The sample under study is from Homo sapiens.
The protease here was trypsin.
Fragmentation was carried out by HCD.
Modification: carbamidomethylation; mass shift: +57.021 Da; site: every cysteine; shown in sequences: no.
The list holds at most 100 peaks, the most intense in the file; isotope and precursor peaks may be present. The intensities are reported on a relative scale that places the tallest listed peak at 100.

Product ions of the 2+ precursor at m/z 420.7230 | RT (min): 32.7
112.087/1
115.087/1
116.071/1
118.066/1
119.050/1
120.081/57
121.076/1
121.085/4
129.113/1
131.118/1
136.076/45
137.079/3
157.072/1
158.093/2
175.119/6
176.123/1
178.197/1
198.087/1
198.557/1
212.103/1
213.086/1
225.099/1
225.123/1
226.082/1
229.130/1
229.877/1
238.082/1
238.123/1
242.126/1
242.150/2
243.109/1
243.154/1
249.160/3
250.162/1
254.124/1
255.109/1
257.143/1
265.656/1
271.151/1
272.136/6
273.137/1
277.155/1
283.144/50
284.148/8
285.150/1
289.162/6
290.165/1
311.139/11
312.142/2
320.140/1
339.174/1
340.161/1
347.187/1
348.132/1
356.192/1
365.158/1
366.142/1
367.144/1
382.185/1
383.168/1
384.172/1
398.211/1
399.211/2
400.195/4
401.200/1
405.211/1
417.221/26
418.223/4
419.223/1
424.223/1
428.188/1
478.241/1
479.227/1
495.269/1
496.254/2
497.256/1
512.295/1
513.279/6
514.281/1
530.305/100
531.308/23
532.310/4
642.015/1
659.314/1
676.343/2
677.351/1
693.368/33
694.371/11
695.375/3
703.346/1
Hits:
1. FYLQNR (prob. 99%)
Precursor error: +2.9 ppm | Explained intensity: 96% | Bond coverage: 5 of 5 | Precursor neutral mass: 839.431 Da | Residues whose order the peaks leave open: none
Fragment annotation: 112.087: imm R-NH3 | 120.081: imm F | 121.085: imm F M+1 | 129.113: imm R | 136.076: imm Y | 137.079: imm Y M+1 | 158.093: y1-NH3 | 175.119: y1 | 176.123: y1 M+1 | 242.150: LQ internal | 243.109: QN internal | 243.154: LQ internal M+1 | 249.160: YL-CO internal | 250.162: YL-CO internal M+1 | 257.143: y4-NH3^2 | 265.656: y4^2 | 271.151: y2-H2O | 272.136: y2-NH3 | 273.137: y2-NH3 M+1 | 277.155: YL internal | 283.144: a2 | 284.148: a2 M+1 | 285.150: a2 M+2 | 289.162: y2 | 290.165: y2 M+1 | 311.139: b2 | 312.142: b2 M+1 | 347.187: y5^2 | 356.192: LQN internal | 399.211: y3-H2O | 400.195: y3-NH3 | 401.200: y3-NH3 M+1 | 405.211: YLQ internal | 417.221: y3 | 418.223: y3 M+1 | 419.223: y3 M+2 | 424.223: b3 | 512.295: y4-H2O | 513.279: y4-NH3 | 514.281: y4-NH3 M+1 | 530.305: y4 | 531.308: y4 M+1 | 532.310: y4 M+2 | 676.343: y5-NH3 | 677.351: y5-NH3 M+1 | 693.368: y5 | 694.371: y5 M+1 | 695.375: y5 M+2